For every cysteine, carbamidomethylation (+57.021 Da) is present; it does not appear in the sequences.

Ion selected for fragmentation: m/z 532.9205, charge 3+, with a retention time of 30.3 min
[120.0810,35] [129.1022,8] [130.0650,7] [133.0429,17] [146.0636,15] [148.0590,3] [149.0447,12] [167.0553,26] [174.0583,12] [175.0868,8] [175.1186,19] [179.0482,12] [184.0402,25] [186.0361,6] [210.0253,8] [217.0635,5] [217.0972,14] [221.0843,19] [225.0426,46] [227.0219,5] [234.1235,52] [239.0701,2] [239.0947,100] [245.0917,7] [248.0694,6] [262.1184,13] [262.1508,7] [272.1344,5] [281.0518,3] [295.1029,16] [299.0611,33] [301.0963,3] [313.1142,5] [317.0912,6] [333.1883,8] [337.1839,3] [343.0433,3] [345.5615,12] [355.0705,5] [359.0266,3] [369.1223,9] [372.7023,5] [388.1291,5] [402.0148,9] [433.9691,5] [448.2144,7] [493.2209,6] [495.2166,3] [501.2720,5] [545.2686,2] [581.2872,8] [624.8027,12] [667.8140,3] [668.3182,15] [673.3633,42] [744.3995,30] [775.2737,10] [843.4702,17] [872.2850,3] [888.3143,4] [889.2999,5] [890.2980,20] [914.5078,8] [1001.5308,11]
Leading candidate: NFSSCSAVAPKTGN[Deamidated]R, 90%
PTMs: deamidation on N14; Formula: C65H105N21O24S; Error: +2.2 ppm; Explained intensity: 37%; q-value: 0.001; Source protein: Keratin, type II cuticular Hb5 (KRT85, P78386); Position in protein: 17-31; Taxon: Homo sapiens; Precursor neutral mass: 1595.740 Da; Residues whose order the peaks leave open: N1-F2, P10-K11, T12-N14
Interpreted peaks:
175.1186,y1
448.2144,y4
673.3633,y6
337.1839,y6++
744.3995,y7
372.7023,y7++
843.4702,y8
914.5078,y9
1001.5308,y10
501.2720,y10++
581.2872,y11++
624.8027,y12++
668.3182,y13++
262.1184,b2
272.1344,y2-H2O
245.0917,b2-NH3
234.1235,a2
120.0810,immonium F
133.0429,immonium C(cam)

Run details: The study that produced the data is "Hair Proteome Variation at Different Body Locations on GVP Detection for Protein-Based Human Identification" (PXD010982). Organism(s): Homo sapiens. The sample: material: hair. Cleavage enzyme: trypsin. Instrument and fragmentation method: Q Exactive, HCD.